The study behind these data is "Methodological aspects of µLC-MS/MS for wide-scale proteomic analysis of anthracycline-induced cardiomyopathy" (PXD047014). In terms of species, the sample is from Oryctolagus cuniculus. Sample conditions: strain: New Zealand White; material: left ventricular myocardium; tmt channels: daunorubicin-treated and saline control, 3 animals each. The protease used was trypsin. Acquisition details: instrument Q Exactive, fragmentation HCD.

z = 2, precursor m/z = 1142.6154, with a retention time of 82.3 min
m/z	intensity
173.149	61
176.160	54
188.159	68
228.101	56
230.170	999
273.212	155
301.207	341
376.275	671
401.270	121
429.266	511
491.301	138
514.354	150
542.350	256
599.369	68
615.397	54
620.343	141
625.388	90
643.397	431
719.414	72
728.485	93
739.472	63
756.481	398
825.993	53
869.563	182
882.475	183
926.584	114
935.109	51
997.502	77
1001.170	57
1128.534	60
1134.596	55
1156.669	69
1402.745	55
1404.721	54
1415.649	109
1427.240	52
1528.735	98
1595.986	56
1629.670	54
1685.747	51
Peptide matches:
#1 (+229.16)-AQLTLLGTEMDYVEDK(+229.16) | 99%
Modified residues: a TMT 6/10/11-plex tag on the N-terminus and a TMT 6/10/11-plex tag on K16; Chemical formula: C95[13C]8H168N20[15N]2O33S; Monoisotopic mass: 2283.2074 Da; Explained intensity: 87%; Cleavages seen: 14 of 15; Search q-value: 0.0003
Fragment annotation: cleaved tag = 230.170; a1 = 273.212; b1 = 301.207; y1 = 376.275; a2 = 401.270; b2 = 429.266; y2 = 491.301; a3 = 514.354; b3 = 542.350; a4 = 615.397; y3 = 620.343; b4-H2O = 625.388; b4 = 643.397; y4 = 719.414; a5 = 728.485; b5 = 756.481; b6 = 869.563; y5 = 882.475; b7 = 926.584; y6 = 997.502; y7 = 1128.534; b9 = 1156.669; b11 = 1402.745; y10 = 1415.649; y11 = 1528.735